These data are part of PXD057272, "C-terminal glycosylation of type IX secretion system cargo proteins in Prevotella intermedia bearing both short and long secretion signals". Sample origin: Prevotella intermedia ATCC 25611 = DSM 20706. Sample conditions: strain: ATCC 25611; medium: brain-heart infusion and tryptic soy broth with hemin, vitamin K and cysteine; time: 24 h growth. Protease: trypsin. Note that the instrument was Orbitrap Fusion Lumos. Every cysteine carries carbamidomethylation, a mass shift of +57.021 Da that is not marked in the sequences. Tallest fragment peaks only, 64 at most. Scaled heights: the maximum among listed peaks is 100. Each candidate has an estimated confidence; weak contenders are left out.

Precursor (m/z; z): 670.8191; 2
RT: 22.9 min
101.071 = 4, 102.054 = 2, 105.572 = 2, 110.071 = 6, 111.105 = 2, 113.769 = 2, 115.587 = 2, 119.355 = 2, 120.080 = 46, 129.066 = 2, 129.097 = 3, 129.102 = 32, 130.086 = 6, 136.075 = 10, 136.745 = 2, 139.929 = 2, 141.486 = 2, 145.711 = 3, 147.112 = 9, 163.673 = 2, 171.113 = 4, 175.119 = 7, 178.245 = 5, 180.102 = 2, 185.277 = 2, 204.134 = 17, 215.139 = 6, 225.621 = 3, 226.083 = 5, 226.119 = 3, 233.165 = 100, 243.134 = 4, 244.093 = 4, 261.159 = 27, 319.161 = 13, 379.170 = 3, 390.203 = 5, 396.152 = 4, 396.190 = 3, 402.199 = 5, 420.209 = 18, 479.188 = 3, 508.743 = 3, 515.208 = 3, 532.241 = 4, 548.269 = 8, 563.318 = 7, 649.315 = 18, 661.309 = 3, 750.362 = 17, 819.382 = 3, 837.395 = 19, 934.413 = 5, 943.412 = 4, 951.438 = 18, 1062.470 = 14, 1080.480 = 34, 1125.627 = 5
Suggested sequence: FIENSTTQTN[Deamidated]GK [0.99]
PTMs: deamidation on N10
Precursor mass error: -1.4 ppm
Share of listed intensity explained: 80%
Bonds covered: 10 of 11
Measured neutral mass: 1339.624 Da
Fragment matches:
  101.071 Imm-Q
  102.054 Imm-E
  120.080 Imm-F
  129.102 y(1)-H2O
  130.086 y(1)-NH3
  147.112 y(1)
  204.134 y(2)
  215.139 internal IE-CO
  226.083 internal EN-H2O
  233.165 a(2)
  243.134 internal IE
  244.093 internal EN
  261.159 b(2)
  319.161 y(3)
  390.203 b(3)
  402.199 y(4)-H2O
  420.209 y(4)
  548.269 y(5)
  649.315 y(6)
  750.362 y(7)
  819.382 y(8)-H2O
  837.395 y(8)
  934.413 y(9)-NH3
  951.438 y(9)
  1062.470 y(10)-H2O
  1080.480 y(10)